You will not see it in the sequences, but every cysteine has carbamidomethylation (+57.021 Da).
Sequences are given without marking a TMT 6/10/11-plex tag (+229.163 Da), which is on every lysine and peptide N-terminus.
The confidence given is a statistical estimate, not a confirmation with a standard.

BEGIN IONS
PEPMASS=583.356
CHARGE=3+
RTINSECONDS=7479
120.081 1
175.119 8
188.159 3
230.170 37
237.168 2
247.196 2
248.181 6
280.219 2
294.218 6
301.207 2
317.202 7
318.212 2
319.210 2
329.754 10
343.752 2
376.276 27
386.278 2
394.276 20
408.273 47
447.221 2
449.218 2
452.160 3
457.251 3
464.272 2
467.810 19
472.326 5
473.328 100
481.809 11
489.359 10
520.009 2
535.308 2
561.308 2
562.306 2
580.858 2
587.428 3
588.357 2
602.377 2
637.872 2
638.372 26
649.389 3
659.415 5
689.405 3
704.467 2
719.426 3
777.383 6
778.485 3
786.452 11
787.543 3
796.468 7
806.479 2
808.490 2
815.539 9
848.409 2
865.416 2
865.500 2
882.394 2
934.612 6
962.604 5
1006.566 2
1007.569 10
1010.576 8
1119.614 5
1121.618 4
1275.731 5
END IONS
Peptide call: KVEFPTDPK (99%)
Chemical formula: C73[13C]12H137N14[15N]3O21
Theoretical neutral mass: 1747.0489 Da
From protein: Beta/gamma crystallin domain-containing protein 1 (CRYBG1, Q9Y4K1)
Protein positions: 1619-1627
Species: Homo sapiens
Neutral mass: 1747.046 Da
Assigned peaks:
120.081 Imm-F
230.170 tag ion
237.168 y2^2
294.218 b1^2
343.752 b2^2
376.276 y1
408.273 b3^2
473.328 y2
481.809 b4^2
580.858 b6^2
587.428 b1
588.357 y3
638.372 b7^2
689.405 y4
786.452 y5
787.543 a3
815.539 b3
934.612 a4
962.604 b4
1275.731 b7

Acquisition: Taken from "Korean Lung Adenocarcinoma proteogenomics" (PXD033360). organism=Homo sapiens. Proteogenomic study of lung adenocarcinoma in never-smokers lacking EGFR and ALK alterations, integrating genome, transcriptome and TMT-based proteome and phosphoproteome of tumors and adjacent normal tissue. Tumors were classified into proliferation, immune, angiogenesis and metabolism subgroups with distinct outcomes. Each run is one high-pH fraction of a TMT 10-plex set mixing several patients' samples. Experimental condition: material: lung tissue; clinical group: never-smoker lung adenocarcinoma without EGFR or ALK alteration; extract: tryptic peptides, high-pH reversed-phase fraction, global proteome; fraction: 10. Proteins were subjected to digestion with trypsin. Which instrument and fragmentation? Q Exactive and HCD.